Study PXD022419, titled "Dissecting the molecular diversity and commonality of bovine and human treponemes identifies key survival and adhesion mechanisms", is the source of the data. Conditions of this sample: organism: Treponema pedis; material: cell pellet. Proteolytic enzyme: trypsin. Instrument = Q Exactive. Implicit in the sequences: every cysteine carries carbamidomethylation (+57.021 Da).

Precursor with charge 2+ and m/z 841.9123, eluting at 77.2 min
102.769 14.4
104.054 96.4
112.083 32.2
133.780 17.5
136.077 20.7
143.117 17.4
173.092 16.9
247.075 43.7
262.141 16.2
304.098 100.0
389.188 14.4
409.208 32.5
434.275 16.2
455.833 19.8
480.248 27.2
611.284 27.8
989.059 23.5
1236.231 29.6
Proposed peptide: MDGITALEQIMAFDK (confidence 90%)
Modifications: none
Error: +2.7 ppm
Matched intensity: 64%
Bond coverage: 6 of 14
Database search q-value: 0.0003
Precursor neutral mass: 1681.810 Da
Order not shown by the fragments: M1-D2, I4-I10, D14-K15
Fragment ions: {"304.098": "b3", "104.054": "immonium M", "247.075": "b2", "409.208": "y3", "611.284": "y5", "480.248": "y4", "173.092": "TA internal", "262.141": "y2"}